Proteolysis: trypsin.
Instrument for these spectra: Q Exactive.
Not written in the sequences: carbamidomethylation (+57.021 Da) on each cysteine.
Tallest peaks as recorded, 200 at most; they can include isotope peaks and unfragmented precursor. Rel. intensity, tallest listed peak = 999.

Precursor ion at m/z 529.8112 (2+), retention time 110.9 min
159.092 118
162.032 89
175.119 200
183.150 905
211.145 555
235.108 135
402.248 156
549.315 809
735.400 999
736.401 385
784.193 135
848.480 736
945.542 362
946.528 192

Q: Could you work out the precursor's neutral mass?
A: 1057.608 Da, where the mass equals 2 times (m/z − 1.00728).

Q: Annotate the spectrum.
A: y5 (735.400), a2 (183.150), y4 (549.315), y6 (848.480), b2 (211.145), y5 M+1 (736.401), y7 (945.542), y1 (175.119), y3 (402.248), Imm-W (159.092)

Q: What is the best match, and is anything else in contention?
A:
1. IPLWFLNR (confidence 0.99)